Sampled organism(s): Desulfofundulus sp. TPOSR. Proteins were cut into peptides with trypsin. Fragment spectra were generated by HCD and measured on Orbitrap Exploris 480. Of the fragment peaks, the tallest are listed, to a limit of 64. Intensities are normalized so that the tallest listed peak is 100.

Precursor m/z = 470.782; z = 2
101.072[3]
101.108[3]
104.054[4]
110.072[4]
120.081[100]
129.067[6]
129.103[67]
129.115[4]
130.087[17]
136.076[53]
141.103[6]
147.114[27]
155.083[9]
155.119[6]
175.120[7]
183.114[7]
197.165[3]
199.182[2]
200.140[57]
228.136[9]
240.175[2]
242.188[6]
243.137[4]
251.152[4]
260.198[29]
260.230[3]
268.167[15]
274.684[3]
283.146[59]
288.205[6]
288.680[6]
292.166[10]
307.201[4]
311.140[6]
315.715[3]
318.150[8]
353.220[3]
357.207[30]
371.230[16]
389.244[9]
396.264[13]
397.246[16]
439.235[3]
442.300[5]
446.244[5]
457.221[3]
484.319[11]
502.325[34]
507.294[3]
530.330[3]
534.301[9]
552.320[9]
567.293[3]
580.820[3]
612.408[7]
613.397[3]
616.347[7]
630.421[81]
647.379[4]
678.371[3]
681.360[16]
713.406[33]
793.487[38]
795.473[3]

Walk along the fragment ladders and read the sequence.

Precursor at m/z 470.782 and 2+, hence neutral mass 939.549 Da.

The y-ion series, read from the C-terminus, with a start of 19.018 (water plus a proton):
y1 147.114: +128.096 = K
y2 260.198: +113.084 = L/I
y3 389.244: +129.046 = E
y4 502.325: +113.081 = L/I
y5 630.421: +128.096 = K
y6 793.487: +163.066 = Y
MH+ minus the last y ion: 147.07 = F

Here is the b series, read from the N-terminus and starting from a proton (1.007):
b2 311.140: +310.133 = tentatively F + Y, order unknown
b3 439.235: +128.095 = K
b4 552.320: +113.085 = L/I
b5 681.360: +129.040 = E
From the last b ion up to MH+ less water: 241.19 = tentatively K + L/I, order unknown

The peptide that matches is FYKLELK, with a calculated mass of 939.543 Da. The mass differences alone cannot distinguish L from I.

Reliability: 0.99
Ion assignments:
y1: 147.11
y2: 260.20
y3: 389.24
y4: 502.33
y5: 630.42
y5^2: 315.72
y6: 793.49
y6^2: 397.25
b2: 311.14
b3: 439.24
b4: 552.32
b5: 681.36
y1-H2O: 129.10
y1-NH3: 130.09
y2-H2O: 242.19
y3-H2O: 371.23
y4-H2O: 484.32
y5-H2O: 612.41
y5-NH3: 613.40
y5-NH3^2: 307.20
a2: 283.15
internal LE: 243.14
internal YK: 292.17
imm K: 101.11
imm F: 120.08
imm Y: 136.08